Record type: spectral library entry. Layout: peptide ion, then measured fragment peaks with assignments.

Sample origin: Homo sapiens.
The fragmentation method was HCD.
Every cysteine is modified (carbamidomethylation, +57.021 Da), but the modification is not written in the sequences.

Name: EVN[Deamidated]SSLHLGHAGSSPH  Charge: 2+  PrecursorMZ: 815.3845
(110.072, 56) "immonium H"
(156.077, 74) "y1"
(175.120, 4)
(183.113, 17)
(201.124, 21) "a2"
(211.108, 16) "b2-H2O"
(223.156, 9) "LH-CO internal"
(229.119, 4) "b2"
(235.120, 100) "y2-H2O"
(251.151, 17) "LH internal"
(253.130, 95) "y2"
(326.135, 22) "b3-H2O"
(340.163, 11) "y3"
(355.070, 13)
(391.172, 7)
(413.167, 7) "b4-H2O"
(427.196, 9) "y4"
(464.177, 13)
(479.201, 11)
(482.189, 12)
(484.215, 29) "y5"
(497.210, 16)
(500.245, 11) "y10++"
(516.269, 8)
(537.246, 8) "y6-H2O"
(555.255, 41) "y6"
(592.285, 10)
(610.300, 11)
(613.285, 8) "b6-H2O"
(643.815, 23) "y13++"
(662.312, 8)
(671.318, 13)
(692.317, 29) "y7"
(701.333, 10) "y14++"
(711.336, 8)
(713.305, 8)
(722.346, 10)
(729.344, 12) "b15-NH3++"
(732.339, 8)
(740.362, 11) "a7"
(747.356, 7)
(749.333, 93) "y8"
(768.353, 38) "b7"
(797.875, 13)
(806.381, 32) "prec-H2O++"
(844.410, 13) "y9-H2O"
(853.446, 9) "a8"
(862.418, 58) "y9"
(881.438, 27) "b8"
(920.451, 13) "b9-H2O"
(938.461, 11) "b9"
(999.479, 50) "y10"
(1057.499, 7) "b10-H2O"
(1058.509, 8) "b10-H2O 13C"
(1075.519, 11) "b10"
(1112.569, 10) "y11"
(1113.539, 8)
(1128.549, 10) "b11-H2O"
(1146.563, 12) "b11"
(1203.601, 6)
(1272.599, 7) "b13-H2O"
(1323.609, 9)
(1341.619, 17)
(1359.627, 19) "b14-H2O"
Probability correct: 99%

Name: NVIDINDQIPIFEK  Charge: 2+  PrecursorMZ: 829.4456
(120.081, 41) "immonium F"
(129.102, 12) "y1-H2O"
(130.086, 9) "y1-NH3"
(133.042, 9)
(136.076, 6)
(141.102, 8)
(147.113, 20) "y1"
(169.097, 12)
(183.076, 7)
(186.123, 100) "a2"
(199.071, 22)
(200.102, 15)
(201.123, 5) "ID-CO internal"
(211.143, 5) "IP internal"
(214.118, 74) "b2"
(226.081, 8)
(229.118, 8) "ID internal"
(233.128, 7)
(243.109, 8)
(258.144, 6) "y2-H2O"
(262.150, 7)
(276.155, 7) "y2"
(277.117, 7) "FE internal"
(290.079, 8)
(295.102, 8)
(310.175, 23) "b3-NH3"
(327.202, 14) "b3"
(356.161, 7)
(358.134, 15) "NDQ internal"
(386.111, 23)
(423.222, 25) "y3"
(424.145, 24)
(442.229, 18) "b4"
(447.230, 23)
(471.219, 8) "INDQ internal"
(487.253, 7) "PIFE internal"
(496.238, 25)
(498.126, 11)
(515.155, 26)
(516.152, 6)
(578.237, 7)
(584.254, 7)
(609.323, 10)
(628.239, 10)
(633.366, 77) "y5"
(699.331, 6)
(720.359, 6)
(737.381, 9)
(746.393, 17)
(820.376, 6)
(866.421, 22)
(932.472, 9)
(989.495, 40)
(1013.492, 32)
(1102.573, 12)
(1103.571, 20) "y9"
(1126.572, 11)
(1154.470, 8)
(1155.472, 10)
(1216.660, 8) "y10"
(1255.599, 6)
(1331.686, 12) "y11"
(1444.775, 9) "y12"
(1459.696, 8)
Probability correct: 99%

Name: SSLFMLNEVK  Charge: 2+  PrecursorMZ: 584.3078
(120.081, 17) "immonium F"
(129.066, 5)
(129.103, 4) "y1-H2O"
(130.087, 5) "y1-NH3"
(147.077, 16) "a2"
(147.113, 9) "y1"
(157.061, 5) "b2-H2O"
(173.129, 7) "SL-CO internal"
(175.072, 18) "b2"
(201.124, 4) "SL internal"
(203.119, 3)
(217.137, 2) "ML-CO internal"
(228.135, 3) "LN internal"
(233.165, 20) "LF-CO internal"
(242.150, 4)
(244.094, 10) "NE internal"
(245.133, 2) "ML internal"
(246.182, 12) "y2"
(251.122, 6) "FM-CO internal"
(260.161, 2) "a3"
(261.160, 10) "LF internal"
(270.145, 53) "b3-H2O"
(279.116, 6) "FM internal"
(288.156, 18) "b3"
(325.151, 2) "NEV-H2O internal"
(326.173, 2)
(343.162, 7) "NEV internal"
(347.180, 2)
(348.193, 2) "SLF internal"
(357.177, 11) "LNE internal"
(357.216, 6) "y3-H2O"
(359.176, 4) "MLN internal"
(375.225, 6) "y3"
(390.204, 2)
(392.203, 4) "LFM internal"
(407.229, 5) "a4"
(417.214, 2) "b4-H2O"
(435.224, 6) "b4"
(440.733, 3) "y7++"
(456.246, 4) "LNEV internal"
(460.221, 3)
(472.242, 4) "y4-NH3"
(488.218, 10) "MLNE internal"
(489.270, 24) "y4"
(506.245, 2) "FMLN internal"
(542.270, 2)
(559.291, 3)
(570.264, 2)
(587.289, 5)
(602.353, 46) "y5"
(607.292, 2)
(618.262, 2)
(635.287, 8)
(689.331, 3)
(706.365, 2)
(716.367, 2) "y6-NH3"
(717.337, 2)
(733.393, 86) "y6"
(748.374, 2)
(862.451, 2) "y7-H2O"
(863.444, 3)
(880.462, 100) "y7"
(993.546, 21) "y8"
(1080.580, 2) "y9"
Probability correct: 99%